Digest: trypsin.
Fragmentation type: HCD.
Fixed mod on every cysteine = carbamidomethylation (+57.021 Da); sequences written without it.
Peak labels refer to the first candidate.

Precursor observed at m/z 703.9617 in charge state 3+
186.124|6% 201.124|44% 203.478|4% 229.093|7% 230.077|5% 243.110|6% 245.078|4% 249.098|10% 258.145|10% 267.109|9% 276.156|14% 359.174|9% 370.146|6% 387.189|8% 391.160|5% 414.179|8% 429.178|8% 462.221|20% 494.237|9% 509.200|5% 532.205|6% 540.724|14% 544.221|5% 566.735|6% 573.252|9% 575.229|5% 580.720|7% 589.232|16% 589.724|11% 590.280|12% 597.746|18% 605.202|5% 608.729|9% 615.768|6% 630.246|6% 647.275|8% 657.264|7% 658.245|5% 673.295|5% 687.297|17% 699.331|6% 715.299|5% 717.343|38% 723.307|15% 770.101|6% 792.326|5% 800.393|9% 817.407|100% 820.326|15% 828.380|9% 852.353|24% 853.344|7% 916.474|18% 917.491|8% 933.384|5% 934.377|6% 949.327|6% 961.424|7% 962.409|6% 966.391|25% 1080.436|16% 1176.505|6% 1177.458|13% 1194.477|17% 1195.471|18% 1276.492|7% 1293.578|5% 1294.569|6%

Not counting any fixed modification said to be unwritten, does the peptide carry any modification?
No, there is none to report.

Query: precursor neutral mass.
2108.863 Da, obtained as 3 × (m/z − 1.00728).

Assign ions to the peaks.
276.156 [y2+ +EK], 717.343 [y6+], 359.174 [y6++], 961.424 [y8+ +DE], 1176.505 [y10+ +TN], 267.109 [b2+ +EH], 414.179 [b3+ +F], 657.264 [b5+ +EN], 820.326 [b6+ +Y], 934.377 [b7+ +N], 575.229 [b9++ +TN], 853.344 [b14++], 258.145 [y2-H2O+], 387.189 [y3-H2O+], 699.331 [y6-H2O+], 828.380 [y7-H2O+], 249.098 [b2-H2O+], 391.160 [internal FEN]

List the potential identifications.
1) EHFENYNTNDEPNTEEK | 0.99

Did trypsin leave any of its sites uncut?
Zero missed sites.